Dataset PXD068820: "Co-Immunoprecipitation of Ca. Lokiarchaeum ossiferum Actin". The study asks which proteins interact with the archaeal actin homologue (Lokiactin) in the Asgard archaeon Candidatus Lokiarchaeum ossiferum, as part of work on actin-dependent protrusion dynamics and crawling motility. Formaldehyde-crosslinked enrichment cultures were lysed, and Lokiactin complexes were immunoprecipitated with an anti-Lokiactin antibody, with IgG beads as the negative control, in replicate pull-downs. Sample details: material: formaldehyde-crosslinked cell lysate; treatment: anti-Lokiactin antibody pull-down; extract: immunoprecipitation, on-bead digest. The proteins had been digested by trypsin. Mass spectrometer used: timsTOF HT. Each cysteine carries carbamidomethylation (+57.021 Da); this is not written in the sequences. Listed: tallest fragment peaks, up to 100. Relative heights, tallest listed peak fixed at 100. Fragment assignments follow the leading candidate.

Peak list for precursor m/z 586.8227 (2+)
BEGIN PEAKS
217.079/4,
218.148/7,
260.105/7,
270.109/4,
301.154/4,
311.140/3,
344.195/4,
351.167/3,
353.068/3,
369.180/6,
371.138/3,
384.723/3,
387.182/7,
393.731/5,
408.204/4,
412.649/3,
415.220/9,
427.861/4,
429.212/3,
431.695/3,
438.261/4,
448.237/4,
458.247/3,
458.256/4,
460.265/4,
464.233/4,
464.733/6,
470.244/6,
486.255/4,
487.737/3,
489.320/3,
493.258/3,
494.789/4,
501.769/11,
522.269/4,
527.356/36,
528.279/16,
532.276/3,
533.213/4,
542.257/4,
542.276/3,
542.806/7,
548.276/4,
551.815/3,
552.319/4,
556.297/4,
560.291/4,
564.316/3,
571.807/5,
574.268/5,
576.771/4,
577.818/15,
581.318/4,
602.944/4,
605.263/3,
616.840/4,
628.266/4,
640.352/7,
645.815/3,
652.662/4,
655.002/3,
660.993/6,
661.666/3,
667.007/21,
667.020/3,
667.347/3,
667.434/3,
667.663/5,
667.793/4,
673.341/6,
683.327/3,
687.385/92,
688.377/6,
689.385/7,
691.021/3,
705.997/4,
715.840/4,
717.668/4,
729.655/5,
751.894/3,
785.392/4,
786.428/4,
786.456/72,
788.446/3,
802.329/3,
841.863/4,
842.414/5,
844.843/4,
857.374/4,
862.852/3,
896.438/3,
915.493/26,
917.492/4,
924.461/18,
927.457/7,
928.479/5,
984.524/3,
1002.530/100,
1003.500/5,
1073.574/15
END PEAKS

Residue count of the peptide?
11 residues in total.

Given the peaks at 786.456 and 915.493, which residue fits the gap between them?
For a gap of 129.037, the match is glutamate (E), with residue mass 129.043.

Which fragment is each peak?
1002.530 y9; 687.385 y6; 786.456 y7; 527.356 y5; 915.493 y8; 528.279 y10-H2O^2; 1073.574 y10; 577.818 precursor-H2O^2; 501.769 y9^2; 260.105 int(VC); 387.182 b4; 218.148 y2; 470.244 int(CPVI); 369.180 b4-H2O; 842.414 b8; 393.731 y7^2; 628.266 b6-H2O; 344.195 y6^2; 458.256 y8^2; 486.255 b5; 984.524 y9-H2O; 493.258 y9-NH3^2

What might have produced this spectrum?
1. VASEVCPVIAK [99%]

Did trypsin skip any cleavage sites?
None present.

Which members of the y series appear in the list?
y2, y5, y6, y7, y8, y9 and y10.